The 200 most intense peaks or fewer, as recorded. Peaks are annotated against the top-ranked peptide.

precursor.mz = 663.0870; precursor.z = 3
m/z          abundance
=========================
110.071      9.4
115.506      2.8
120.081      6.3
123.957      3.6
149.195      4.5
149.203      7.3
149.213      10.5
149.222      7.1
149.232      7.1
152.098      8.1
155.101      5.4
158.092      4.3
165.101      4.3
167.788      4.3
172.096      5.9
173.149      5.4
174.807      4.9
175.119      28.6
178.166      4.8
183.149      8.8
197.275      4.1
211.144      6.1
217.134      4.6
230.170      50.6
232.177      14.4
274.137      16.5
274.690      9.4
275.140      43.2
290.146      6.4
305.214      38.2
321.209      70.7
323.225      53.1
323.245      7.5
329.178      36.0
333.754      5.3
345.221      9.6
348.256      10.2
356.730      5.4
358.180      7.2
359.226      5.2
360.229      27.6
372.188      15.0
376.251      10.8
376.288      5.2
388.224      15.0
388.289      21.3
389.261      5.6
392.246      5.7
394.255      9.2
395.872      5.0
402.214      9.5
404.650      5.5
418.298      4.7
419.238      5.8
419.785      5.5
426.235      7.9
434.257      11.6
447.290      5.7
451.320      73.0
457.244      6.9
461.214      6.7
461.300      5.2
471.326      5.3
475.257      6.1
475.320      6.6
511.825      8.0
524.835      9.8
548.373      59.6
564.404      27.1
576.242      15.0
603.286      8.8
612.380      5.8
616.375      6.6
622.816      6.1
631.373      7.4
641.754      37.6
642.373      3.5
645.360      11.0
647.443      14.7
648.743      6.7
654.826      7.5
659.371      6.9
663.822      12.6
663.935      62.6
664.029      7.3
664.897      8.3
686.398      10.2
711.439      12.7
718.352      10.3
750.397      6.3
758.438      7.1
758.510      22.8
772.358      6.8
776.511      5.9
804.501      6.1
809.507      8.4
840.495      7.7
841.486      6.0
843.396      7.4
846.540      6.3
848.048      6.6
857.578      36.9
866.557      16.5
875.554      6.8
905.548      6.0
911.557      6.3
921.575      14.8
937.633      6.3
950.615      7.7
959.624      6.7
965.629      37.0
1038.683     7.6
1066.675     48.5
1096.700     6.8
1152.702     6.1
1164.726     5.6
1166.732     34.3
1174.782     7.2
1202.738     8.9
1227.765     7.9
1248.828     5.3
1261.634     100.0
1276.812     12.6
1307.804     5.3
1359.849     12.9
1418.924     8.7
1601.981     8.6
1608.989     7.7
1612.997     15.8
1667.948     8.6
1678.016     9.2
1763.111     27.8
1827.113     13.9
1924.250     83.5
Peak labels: 451.320 -> y(1) +K(tmtpro), 564.404 -> y(2) +I, 711.439 -> y(3) +M(ox), 921.575 -> y(5) +PL, 434.257 -> b(1) +(tmtpro)-E, 866.557 -> b(2) +K(tmtpro), 965.629 -> b(3) +V, 1066.675 -> b(4) +T, 1276.812 -> b(6) +PL, 647.443 -> y(3)-CH4SO, 857.578 -> y(5)-CH4SO, 524.835 -> b(4)-H2O^2+, 1359.849 -> b(7)-CH4SO, 937.633 -> a(3), 1038.683 -> a(4), 641.754 -> precursor-CH4SO^3+, 305.214 -> whole tag
Suggested sequence: (tmtpro)-EK(tmtpro)VTPLM(ox)IK(tmtpro)
Probability: 99%
Mods: a TMTpro tag on the N-terminus, a TMTpro tag on K2, oxidation on M7 and a TMTpro tag on K9
Molecular formula: C72[13C]21H162N14[15N]6O23S
Monoisotopic mass: 1986.2369 Da
Share of listed intensity explained: 22%
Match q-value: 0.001
Source protein: Selenide, water dikinase 2 (Sephs2, P97364)
Organism: Mus musculus
Observed mass: 1986.239 Da
Order taken from the database: P5-L6

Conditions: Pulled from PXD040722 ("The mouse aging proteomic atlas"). The sample is from Mus musculus. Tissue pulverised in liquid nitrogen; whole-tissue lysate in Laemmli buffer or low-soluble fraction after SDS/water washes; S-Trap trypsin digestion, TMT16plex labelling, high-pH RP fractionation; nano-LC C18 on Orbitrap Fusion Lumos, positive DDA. Recorded for this sample: strain: C57BL/6J; genotype: wild type; mixed in run: ages 6, 15, 24 and 30 months. The enzyme used for digestion was trypsin. The instrument in this experiment was Orbitrap Fusion Lumos.